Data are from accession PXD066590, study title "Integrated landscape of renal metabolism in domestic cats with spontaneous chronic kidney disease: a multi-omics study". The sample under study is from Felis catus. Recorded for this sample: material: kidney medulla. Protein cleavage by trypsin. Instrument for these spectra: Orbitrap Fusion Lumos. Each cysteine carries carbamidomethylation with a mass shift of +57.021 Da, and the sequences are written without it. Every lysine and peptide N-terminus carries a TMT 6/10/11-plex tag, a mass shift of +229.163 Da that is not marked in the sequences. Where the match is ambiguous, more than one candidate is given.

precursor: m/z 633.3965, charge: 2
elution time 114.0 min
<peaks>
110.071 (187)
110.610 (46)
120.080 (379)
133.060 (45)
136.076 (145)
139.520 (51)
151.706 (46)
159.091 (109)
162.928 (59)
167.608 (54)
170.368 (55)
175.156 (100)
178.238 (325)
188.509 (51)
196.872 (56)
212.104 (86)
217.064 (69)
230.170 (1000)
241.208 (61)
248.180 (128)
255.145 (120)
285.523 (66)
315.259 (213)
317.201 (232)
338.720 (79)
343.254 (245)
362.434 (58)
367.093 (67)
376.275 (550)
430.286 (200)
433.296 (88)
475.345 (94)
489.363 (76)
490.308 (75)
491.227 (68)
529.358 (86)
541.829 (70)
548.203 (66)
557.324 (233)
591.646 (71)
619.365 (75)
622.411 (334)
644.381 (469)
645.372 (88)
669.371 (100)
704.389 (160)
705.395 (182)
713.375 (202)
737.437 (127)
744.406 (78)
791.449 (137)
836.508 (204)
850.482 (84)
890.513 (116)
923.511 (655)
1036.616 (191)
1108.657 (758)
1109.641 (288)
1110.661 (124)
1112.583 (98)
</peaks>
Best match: SIVDFVK
Posterior probability: 0.99
Taxon: Felis catus; Neutral mass: 1264.778 Da; Stretches of unproven order: none
Identified fragments: imm(F) = 120.080; tag ion = 230.170; b1+ = 317.201; y1+ = 376.275; b2+ = 430.286; y2+ = 475.345; b3+ = 529.358; y3+ = 622.411; b4+ = 644.381; y4+ = 737.437; b5+ = 791.449; y5+ = 836.508; b6+ = 890.513